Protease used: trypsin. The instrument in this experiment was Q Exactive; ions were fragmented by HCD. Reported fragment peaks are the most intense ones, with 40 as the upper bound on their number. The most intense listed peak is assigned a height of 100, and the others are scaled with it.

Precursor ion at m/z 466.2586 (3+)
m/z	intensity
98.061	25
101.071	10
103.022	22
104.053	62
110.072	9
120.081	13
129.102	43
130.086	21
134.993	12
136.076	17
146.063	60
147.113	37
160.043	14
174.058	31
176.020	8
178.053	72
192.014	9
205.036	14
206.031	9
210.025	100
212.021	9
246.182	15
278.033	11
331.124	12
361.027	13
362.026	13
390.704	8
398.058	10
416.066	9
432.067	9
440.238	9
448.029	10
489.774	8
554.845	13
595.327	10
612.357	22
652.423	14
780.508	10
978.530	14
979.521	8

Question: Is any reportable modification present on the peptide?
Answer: Yep: acetylation on the N-terminus.

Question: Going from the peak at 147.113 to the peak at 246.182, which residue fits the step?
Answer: Measured gap 99.069 versus residue mass 99.068: a match to valine (V).

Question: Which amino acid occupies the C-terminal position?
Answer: The residue is lysine (K).

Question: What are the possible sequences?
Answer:
  [+42.0106]-MDSQIKHAVVVK [confident, 99%]

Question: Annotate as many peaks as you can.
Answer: 147.113 [y1 +K], 246.182 [y2 +V], 780.508 [y7], 554.845 [y10^2 +SQI], 612.357 [y11^2 +D], 174.058 [b1 +[+42.0106]-M], 129.102 [y1-H2O], 130.086 [y1-NH3], 146.063 [a1], 331.124 [int(DSQ)], 101.071 [Q immonium], 104.053 [M immonium], 110.072 [H immonium]